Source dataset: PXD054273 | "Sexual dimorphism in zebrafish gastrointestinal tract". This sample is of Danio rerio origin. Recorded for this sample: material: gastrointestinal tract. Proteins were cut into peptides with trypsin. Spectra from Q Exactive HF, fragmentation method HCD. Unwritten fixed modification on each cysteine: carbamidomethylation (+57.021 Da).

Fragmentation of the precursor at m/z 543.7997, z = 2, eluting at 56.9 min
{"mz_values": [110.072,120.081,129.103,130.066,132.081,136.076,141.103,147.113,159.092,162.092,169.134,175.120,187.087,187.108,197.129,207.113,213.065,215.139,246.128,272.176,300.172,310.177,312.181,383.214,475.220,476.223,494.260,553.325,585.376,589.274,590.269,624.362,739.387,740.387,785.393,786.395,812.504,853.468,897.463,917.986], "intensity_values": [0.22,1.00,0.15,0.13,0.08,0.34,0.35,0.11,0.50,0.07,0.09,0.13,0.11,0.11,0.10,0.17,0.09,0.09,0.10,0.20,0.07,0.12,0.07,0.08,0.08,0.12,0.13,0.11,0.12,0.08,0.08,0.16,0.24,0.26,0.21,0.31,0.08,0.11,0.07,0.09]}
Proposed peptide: DVLHQIFSK
Confidence: 0.25
Other contenders: ELVREEGVR, probability 0.10
Observed mass: 1085.585 Da
Peak identities (top candidate): y1 (147.113), b7 (853.468), y1-H2O (129.103), b3-H2O (310.177), a2 (187.108), immonium H (110.072), immonium F (120.081)